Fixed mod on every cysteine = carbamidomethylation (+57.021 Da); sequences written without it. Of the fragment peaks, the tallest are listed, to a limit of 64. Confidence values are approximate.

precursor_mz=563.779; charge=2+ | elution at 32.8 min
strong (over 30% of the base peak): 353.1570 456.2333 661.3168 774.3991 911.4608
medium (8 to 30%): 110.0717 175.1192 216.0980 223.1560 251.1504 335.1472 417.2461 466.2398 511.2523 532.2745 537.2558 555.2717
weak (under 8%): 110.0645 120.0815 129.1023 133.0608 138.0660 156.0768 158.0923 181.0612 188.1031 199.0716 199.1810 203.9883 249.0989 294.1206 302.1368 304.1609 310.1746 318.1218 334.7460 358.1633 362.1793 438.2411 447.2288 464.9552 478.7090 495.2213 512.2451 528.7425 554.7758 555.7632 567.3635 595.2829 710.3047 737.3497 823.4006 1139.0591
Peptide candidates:
#1 SQHLEDLER (99%)
Theoretical neutral mass: 1125.5415 Da
Share of listed intensity explained: 89%
Species: Homo sapiens
Ion assignments: {"110.0717": "imm. H", "158.0923": "y1-NH3", "175.1192": "y1", "188.1031": "a2", "199.0716": "b2-NH3", "216.0980": "b2", "223.1560": "internal HL-CO", "251.1504": "internal HL", "304.1609": "y2", "335.1472": "b3-H2O", "353.1570": "b3", "358.1633": "internal LED", "417.2461": "y3", "447.2288": "y7-H2O++", "456.2333": "y7++", "466.2398": "b4", "495.2213": "internal HLED", "511.2523": "y8-H2O++", "532.2745": "y4", "554.7758": "precursor-H2O++", "555.2717": "precursor-NH3++", "595.2829": "b5", "661.3168": "y5", "710.3047": "b6", "774.3991": "y6", "823.4006": "b7", "911.4608": "y7"}

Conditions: Species: Homo sapiens. MS2 fragmentation method: HCD.